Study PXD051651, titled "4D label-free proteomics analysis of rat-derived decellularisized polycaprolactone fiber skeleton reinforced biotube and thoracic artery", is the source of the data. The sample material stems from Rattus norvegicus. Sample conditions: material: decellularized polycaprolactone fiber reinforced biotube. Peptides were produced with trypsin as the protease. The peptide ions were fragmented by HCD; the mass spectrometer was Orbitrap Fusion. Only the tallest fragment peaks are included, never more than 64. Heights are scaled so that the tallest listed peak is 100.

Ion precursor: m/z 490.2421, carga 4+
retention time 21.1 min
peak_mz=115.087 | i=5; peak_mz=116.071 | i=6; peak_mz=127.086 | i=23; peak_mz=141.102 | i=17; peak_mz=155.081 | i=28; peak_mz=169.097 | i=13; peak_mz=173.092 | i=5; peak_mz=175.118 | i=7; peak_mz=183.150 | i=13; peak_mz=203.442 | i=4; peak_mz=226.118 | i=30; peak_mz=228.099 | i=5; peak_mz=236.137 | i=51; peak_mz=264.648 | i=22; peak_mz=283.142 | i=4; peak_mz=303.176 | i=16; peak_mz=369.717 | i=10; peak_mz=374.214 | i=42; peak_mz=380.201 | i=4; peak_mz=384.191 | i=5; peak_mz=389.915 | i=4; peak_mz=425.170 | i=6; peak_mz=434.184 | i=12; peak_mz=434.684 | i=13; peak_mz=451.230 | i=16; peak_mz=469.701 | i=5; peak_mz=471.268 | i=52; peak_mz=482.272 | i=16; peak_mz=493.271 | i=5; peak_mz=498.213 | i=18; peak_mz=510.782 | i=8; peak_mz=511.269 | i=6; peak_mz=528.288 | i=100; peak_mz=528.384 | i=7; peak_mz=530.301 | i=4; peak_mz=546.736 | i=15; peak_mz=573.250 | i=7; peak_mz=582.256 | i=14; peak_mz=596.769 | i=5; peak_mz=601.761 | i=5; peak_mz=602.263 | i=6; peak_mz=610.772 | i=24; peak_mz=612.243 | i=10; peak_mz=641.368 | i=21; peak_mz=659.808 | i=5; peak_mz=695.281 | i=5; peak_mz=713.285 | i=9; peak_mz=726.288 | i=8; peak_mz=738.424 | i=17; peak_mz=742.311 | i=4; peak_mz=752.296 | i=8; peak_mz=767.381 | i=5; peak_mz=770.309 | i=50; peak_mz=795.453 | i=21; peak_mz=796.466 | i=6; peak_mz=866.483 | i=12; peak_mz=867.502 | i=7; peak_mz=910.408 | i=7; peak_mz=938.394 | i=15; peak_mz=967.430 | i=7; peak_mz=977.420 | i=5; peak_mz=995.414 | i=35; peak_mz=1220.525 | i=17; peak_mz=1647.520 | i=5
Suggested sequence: N(-nh3)GDRGETGPAGPAGPIGPAGAR (moderate, 65%)
Measured neutral mass: 1956.939 Da
Interpreted peaks:
y1 +R 175.118
y3 +GA 303.176
y4 +A 374.214
y5 +P 471.268
y5++ 236.137
y6 +G 528.288
y6++ 264.648
y7 +I 641.368
y8 +P 738.424
y8++ 369.717
y9 +G 795.453
y10 +A 866.483
y11++ +P 482.272
y12++ +G 510.782
b6 612.243
b7 +T 713.285
b8 +G 770.309
b9++ +P 434.184
b10 +A 938.394
b10++ 469.701
b11 +G 995.414
b11++ 498.213
b12++ +P 546.736
b13++ +A 582.256
b14 +G 1220.525
b14++ 610.772
y6-NH3 511.269
b7-H2O 695.281
b8-H2O 752.296
b11-H2O 977.420
b13-H2O++ 573.250
b14-H2O++ 601.761
b14-NH3++ 602.263
a8 742.311
GP-CO internal 127.086
PA-CO internal 141.102
GP internal 155.081
PA internal 169.097
GPA internal 226.118
GPAG internal 283.142
PAGPAG internal 451.230
b9++ isotope 434.684